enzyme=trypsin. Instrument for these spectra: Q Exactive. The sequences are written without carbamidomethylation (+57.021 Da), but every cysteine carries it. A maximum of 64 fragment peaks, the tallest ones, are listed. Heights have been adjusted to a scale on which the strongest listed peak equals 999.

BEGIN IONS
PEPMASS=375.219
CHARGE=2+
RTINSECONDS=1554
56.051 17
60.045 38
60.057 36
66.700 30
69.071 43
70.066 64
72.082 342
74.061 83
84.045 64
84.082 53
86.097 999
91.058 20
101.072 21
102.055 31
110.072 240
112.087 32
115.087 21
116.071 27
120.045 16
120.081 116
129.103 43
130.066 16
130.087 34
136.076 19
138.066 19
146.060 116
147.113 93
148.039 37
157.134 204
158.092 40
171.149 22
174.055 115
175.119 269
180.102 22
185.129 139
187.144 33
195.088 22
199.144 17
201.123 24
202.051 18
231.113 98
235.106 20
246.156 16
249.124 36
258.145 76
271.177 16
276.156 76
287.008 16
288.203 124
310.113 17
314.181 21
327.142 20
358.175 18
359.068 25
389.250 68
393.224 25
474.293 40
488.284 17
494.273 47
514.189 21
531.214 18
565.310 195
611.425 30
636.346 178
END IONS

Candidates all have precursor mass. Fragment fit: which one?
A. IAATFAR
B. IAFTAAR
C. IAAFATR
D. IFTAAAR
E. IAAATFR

Answer: A
Count of matched b and y ions: 7 for A, 5 for B, 5 for C, 3 for D and 5 for E.

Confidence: high
Annotated peaks:
175.12,y1
246.16,y2
393.22,y3
494.27,y4
565.31,y5
636.35,y6
185.13,b2
158.09,y1-NH3
157.13,a2
231.11,int. TF-H2O
249.12,int. TF
74.06,immonium T
86.10,immonium L/I
112.09,immonium R-NH3
120.08,immonium F